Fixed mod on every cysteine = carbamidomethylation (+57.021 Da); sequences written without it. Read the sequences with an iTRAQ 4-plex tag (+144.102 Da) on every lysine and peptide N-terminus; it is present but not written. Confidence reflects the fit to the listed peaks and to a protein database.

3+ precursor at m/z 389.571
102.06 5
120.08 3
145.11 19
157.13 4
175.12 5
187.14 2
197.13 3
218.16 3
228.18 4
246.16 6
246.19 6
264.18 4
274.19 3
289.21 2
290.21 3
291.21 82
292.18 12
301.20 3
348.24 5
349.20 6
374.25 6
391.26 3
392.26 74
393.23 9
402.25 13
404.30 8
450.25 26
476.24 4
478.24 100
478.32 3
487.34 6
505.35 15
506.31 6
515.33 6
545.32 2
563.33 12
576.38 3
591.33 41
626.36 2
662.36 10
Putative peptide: FGELALTK (confidence 99%)
Modified residues: only the fixed ones
Molecular formula: C49[13C]6H91N11[15N]2O14
Calculated monoisotopic mass: 1165.6950 Da
Cleavages seen: 7 of 7
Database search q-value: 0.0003
Taxon: Mus musculus
Neutral mass: 1165.691 Da
Peaks accounted for: y1 +K at 291.21, y2 +T at 392.26, y3 +L at 505.35, y4 +A at 576.38, b1 +F at 292.18, b2 +G at 349.20, b3 +E at 478.24, b4 +L at 591.33, b5 +A at 662.36, y1-NH3 at 274.19, y2-H2O at 374.25, y3-H2O at 487.34, a1 at 264.18, a3 at 450.25, a4 at 563.33, imm(E) at 102.06, imm(F) at 120.08, whole tag at 145.11

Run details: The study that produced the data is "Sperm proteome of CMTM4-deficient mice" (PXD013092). Taxon: Mus musculus. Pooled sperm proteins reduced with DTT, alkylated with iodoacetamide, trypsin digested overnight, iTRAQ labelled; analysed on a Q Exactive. Sample details: material: sperm; itraq mix: Cmtm4 knockout and wild type. Digestion of the proteins employed trypsin. Instrument | Q Exactive.